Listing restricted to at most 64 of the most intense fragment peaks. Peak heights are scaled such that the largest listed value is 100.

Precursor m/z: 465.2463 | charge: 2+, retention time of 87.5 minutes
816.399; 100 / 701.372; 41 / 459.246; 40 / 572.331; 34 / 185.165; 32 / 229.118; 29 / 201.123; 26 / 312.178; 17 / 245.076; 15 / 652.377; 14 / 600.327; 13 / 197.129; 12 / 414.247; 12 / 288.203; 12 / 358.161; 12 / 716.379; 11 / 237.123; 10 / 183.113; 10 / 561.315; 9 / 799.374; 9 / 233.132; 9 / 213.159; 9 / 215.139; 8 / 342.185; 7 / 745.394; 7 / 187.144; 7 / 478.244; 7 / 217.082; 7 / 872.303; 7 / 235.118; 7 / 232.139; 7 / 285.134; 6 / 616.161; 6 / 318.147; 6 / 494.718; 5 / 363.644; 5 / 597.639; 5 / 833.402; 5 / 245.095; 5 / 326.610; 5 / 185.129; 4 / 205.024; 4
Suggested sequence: IDEIFHR
Chance of being right: 99%
Mods: none | Elemental formula: C42H64N12O12 | Precursor mass error: +1.5 ppm | Cleavages seen: 5 of 6 | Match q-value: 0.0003 | Protein match: dTDP-glucose 4,6-dehydratase (rfbB, Q8KFL8) | Residues: 231-237 | Cleavage: one end was not made by the enzyme | Order not fixed by the main ion series: H6-R7
Ions assigned: 201.123 a2+ | 217.082 int(DE-CO) | 229.118 b2+ | 245.076 int(DE) | 285.134 int(FH) | 312.178 y2+ | 342.185 y5-H2O++ | 358.161 b3+ | 459.246 y3+ | 572.331 y4+ | 701.372 y5+ | 799.374 y6-NH3+ | 816.399 y6+

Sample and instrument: organism=Chlorobaculum tepidum TLS. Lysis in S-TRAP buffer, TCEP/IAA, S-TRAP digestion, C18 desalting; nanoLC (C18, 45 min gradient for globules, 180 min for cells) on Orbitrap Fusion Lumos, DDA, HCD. The sample: material: whole cell lysate; time: 40 hours post incubation. The protein sample was treated with trypsin for digestion. Fragmentation technique: HCD.